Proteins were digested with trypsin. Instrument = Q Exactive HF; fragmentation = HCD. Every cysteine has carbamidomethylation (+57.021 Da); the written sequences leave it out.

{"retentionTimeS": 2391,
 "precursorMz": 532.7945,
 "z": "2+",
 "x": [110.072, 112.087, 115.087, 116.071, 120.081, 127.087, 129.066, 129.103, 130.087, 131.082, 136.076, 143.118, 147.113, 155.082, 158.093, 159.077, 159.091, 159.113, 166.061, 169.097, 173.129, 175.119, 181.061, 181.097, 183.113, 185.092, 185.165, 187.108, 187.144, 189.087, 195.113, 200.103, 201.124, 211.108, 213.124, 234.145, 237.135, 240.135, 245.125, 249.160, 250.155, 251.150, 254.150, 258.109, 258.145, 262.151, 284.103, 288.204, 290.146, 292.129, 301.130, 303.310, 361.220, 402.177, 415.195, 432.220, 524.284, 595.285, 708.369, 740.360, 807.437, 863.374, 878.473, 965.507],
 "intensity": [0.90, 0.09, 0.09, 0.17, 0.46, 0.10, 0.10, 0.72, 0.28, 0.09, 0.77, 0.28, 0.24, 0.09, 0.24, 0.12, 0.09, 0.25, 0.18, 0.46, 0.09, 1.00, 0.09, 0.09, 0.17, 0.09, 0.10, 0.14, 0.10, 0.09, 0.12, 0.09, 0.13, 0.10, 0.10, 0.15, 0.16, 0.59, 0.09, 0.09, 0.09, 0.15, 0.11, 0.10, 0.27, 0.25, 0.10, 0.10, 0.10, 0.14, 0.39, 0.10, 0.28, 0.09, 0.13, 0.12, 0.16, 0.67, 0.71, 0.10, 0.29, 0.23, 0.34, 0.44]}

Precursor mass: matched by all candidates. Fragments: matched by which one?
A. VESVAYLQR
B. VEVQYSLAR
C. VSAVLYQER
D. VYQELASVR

(C)
The matched b and y ions number 2 for A, 2 for B, 9 for C and 3 for D.

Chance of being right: 0.99
Fragment annotation: 112.087 -> R-NH3 immonium, 131.082 -> int. SA-CO, 136.076 -> Y immonium, 158.093 -> y(1)-NH3, 159.077 -> int. SA, 159.113 -> a(2), 169.097 -> b(2)-H2O, 175.119 -> y(1), 187.108 -> b(2), 240.135 -> b(3)-H2O, 258.109 -> int. QE, 258.145 -> b(3), 292.129 -> int. YQ, 415.195 -> y(3)-NH3, 432.220 -> y(3), 524.284 -> p-NH3++, 595.285 -> y(4), 708.369 -> y(5), 807.437 -> y(6), 878.473 -> y(7), 965.507 -> y(8)